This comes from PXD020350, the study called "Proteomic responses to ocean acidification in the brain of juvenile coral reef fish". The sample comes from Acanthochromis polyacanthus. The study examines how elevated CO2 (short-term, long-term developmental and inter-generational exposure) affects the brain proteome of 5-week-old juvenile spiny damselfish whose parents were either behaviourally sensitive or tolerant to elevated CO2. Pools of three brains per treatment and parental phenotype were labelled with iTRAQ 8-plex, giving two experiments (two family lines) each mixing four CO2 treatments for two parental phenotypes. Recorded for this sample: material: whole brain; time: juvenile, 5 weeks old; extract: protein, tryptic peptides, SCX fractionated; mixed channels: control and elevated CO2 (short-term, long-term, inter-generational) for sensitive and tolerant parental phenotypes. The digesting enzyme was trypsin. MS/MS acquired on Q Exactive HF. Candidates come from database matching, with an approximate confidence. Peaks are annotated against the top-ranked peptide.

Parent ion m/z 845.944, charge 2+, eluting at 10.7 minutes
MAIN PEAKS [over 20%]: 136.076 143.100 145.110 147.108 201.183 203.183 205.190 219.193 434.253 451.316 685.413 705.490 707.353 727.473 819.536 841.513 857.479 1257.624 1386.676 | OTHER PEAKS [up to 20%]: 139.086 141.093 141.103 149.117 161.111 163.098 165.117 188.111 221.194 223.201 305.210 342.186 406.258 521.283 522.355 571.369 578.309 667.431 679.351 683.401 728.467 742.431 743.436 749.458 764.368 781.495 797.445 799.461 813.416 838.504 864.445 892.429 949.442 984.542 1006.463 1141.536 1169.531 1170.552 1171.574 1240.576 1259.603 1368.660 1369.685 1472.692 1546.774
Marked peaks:
451.316	y1
522.355	y2
685.413	y3
742.431	y4
799.461	y5
984.542	y7
1257.624	y10
434.253	b1
521.283	b2
578.309	b3
707.353	b4
764.368	b5
892.429	b6
949.442	b7
1006.463	b8
1169.531	b9
1240.576	b10
406.258	a1
679.351	a4
1141.536	a9
136.076	Y immonium
305.210	whole tag
Candidates, best first:
1. [iTRAQ8plex]-ESGEGQGGYAK[iTRAQ8plex] [99%]
Modified residues: an iTRAQ 8-plex tag on the N-terminus and an iTRAQ 8-plex tag on K11
Formula: C58[13C]14H115N19[15N]2O25
Monoisotopic mass: 1689.8783 Da
Intensity explained: 32%
Bonds covered: 10 of 10
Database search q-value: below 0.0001
Protein match: NAD(P) transhydrogenase, mitochondrial (A0A3Q1H1D4)
Position in protein: 281-291
Organism: Acanthochromis polyacanthus
Observed mass: 1689.873 Da